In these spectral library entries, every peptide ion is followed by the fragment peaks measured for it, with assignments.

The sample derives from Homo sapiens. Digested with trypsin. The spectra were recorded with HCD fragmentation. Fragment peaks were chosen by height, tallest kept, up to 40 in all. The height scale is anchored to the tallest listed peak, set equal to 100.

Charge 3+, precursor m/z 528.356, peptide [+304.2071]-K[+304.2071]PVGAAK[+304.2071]
#1 110.071 [21]
#2 175.119 [14]
#3 209.096 [10]
#4 230.171 [24]
#5 233.181 [12]
#6 305.216 [26] <whole tag>
#7 355.265 [22]
#8 369.263 [35] <b1++>
#9 388.289 [19]
#10 451.322 [41] <y1>
#11 493.142 [11]
#12 522.358 [23] <y2>
#13 533.326 [10]
#14 576.382 [18]
#15 577.380 [19]
#16 578.229 [12]
#17 580.392 [16]
#18 581.396 [16]
#19 582.398 [20]
#20 603.309 [18]
#21 650.417 [39] <y4>
#22 685.401 [12]
#23 691.418 [10]
#24 710.967 [11]
#25 711.462 [20]
#26 711.960 [22]
#27 712.460 [22]
#28 713.464 [27]
#29 714.468 [30]
#30 737.518 [19] <b1>
#31 846.538 [100] <y6>
#32 894.543 [28]
#33 898.552 [19]
#34 900.559 [27]
#35 1260.776 [22]
#36 1262.773 [18]
#37 1268.792 [17]
#38 1270.799 [17]
#39 1272.806 [23]
#40 1274.808 [12]
Confidence: firm